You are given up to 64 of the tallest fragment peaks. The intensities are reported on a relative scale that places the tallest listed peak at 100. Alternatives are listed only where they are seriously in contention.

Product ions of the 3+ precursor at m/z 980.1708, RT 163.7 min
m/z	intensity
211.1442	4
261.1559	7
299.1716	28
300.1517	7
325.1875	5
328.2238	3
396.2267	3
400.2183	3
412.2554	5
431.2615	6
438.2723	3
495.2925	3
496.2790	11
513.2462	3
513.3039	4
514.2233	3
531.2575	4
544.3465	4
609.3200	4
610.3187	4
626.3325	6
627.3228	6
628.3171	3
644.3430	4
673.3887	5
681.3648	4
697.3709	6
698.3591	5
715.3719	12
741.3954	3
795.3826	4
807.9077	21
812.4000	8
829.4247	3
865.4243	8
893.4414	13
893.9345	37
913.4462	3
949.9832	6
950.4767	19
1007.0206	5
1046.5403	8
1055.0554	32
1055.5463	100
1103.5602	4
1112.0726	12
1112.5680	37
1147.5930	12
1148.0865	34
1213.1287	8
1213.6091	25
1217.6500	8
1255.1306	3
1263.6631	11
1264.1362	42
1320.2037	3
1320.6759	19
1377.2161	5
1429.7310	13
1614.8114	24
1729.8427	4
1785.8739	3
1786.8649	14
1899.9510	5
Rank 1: GQILTMANPIIGN[Deamidated]GGAPDTTARDELGLNK
ID confidence: 0.99
Modified residues: deamidation on N13
Chemical formula: C124H208N36O44S
Precursor error: +1.4 ppm
Explained intensity: 78%
Bonds covered: 18 of 28
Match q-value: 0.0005
Source protein: Carbamoyl-phosphate synthase [ammonia], mitochondrial (Cps1, Q8C196)
Protein positions: 91-119
Taxon: Mus musculus
Observed mass: 2937.491 Da
Order not shown by the fragments: G1-Q2, G14-A16, P17-D18, T19-D23, G26-L27, N28-K29
What each peak is:
| m/z | ion |
|---|---|
| 261.1559 | y2 |
| 431.2615 | y4 |
| 544.3465 | y5 |
| 673.3887 | y6 |
| 1217.6500 | y11 |
| 1429.7310 | y13 |
| 1614.8114 | y16 |
| 807.9077 | y16^2 |
| 1729.8427 | y17 |
| 865.4243 | y17^2 |
| 1786.8649 | y18 |
| 893.9345 | y18^2 |
| 1899.9510 | y19 |
| 950.4767 | y19^2 |
| 1007.0206 | y20^2 |
| 1055.5463 | y21^2 |
| 1112.5680 | y22^2 |
| 1148.0865 | y23^2 |
| 1213.6091 | y24^2 |
| 1264.1362 | y25^2 |
| 1320.6759 | y26^2 |
| 1377.2161 | y27^2 |
| 299.1716 | b3 |
| 412.2554 | b4 |
| 513.3039 | b5 |
| 644.3430 | b6 |
| 829.4247 | b8 |
| 1046.5403 | y21-H2O^2 |
| 1103.5602 | y22-H2O^2 |
| 1255.1306 | y25-H2O^2 |
| 495.2925 | b5-H2O |
| 496.2790 | b5-NH3 |
| 626.3325 | b6-H2O |
| 627.3228 | b6-NH3 |
| 697.3709 | b7-H2O |
| 698.3591 | b7-NH3 |
| 812.4000 | b8-NH3 |
| 211.1442 | internal PI |
| 325.1875 | internal NPI |
| 328.2238 | internal ILT |
| 396.2267 | internal ANPI |
| 438.2723 | internal NPII |

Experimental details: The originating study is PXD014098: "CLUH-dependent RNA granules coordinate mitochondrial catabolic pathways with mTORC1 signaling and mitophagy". The sample was sourced from Mus musculus. Experimental condition: material: primary hepatocytes; genotype: liver-specific Cluh knockout. The protease here was trypsin. Tandem mass spectra were obtained on Q Exactive by means of HCD fragmentation.